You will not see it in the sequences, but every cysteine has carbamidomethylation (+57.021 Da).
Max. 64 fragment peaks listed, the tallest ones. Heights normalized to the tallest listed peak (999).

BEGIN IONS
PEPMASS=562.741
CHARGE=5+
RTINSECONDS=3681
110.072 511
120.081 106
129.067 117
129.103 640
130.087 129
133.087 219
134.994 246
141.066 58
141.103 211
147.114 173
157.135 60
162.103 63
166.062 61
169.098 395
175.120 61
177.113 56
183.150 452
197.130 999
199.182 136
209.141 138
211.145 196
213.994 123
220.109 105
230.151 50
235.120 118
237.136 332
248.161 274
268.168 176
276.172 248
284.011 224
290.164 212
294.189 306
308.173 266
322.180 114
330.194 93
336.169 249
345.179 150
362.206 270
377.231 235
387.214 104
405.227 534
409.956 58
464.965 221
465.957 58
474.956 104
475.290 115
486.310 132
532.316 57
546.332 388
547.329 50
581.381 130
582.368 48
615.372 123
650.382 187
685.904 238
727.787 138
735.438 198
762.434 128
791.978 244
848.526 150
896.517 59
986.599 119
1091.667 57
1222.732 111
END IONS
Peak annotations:
110.07 H immonium
120.08 F immonium
129.10 y(1)-H2O
130.09 y(1)-NH3
147.11 y(1)
197.13 a(2)
230.15 y(2)-H2O
248.16 y(2)
268.17 internal PAV
294.19 a(3)
308.17 internal AVH
322.18 b(3)
345.18 y(3)-NH3
362.21 y(3)
387.21 internal RFT-H2O
405.23 internal RFT
475.29 y(4)
486.31 internal PIFK
532.32 y(9)(2+)
546.33 y(5)
650.38 y(11)(2+)
685.90 y(12)(2+)
727.79 y(19)(3+)
735.44 y(13)(2+)
791.98 y(14)(2+)
848.53 y(15)(2+)
Candidates, best first:
1) [Gln->pyro-Glu]-QLPAVHPIFKLLVAHVRFTIAINTK 0.99
PTMs: cyclisation to pyroglutamate on the N-terminus | Calculated monoisotopic mass: 2808.6531 Da | Matched intensity: 54% | Protein: Polyunsaturated fatty acid 5-lipoxygenase (ALOX5, P09917) | Residues: 386-410 | Organism: Homo sapiens | Neutral mass: 2808.669 Da

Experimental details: Species: Homo sapiens. Peptides were generated by digestion with trypsin. Fragmentation | HCD.